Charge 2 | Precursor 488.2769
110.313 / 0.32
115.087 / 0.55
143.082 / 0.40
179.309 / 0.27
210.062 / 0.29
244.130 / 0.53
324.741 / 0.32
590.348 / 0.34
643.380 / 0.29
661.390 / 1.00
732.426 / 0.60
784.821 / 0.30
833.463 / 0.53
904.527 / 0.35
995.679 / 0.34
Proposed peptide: AATAATVAATK, 0.99
Formula: C41H74N12O15; Theoretical neutral mass: 974.5397 Da; Error: -0.4 ppm; Explained intensity: 58%; Cleavages seen: 4 of 10; Observed mass: 974.539 Da; Peptide ends: one end was not made by the enzyme
Peak identities: 115.087: a2 | 143.082: b2 | 244.130: b3 | 590.348: y6 | 643.380: y7-H2O | 661.390: y7 | 732.426: y8

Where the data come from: The biological material was derived from Eubacterium maltosivorans. Recorded for this sample: material: cells; medium: basal medium with 2.5 g/L peptone and 2.5 g/L yeast extract; treatment: carnitine; dose: 20 mM; time: late exponential phase. Protein cleavage by trypsin. Spectra were recorded on Orbitrap Exploris 480 using HCD fragmentation.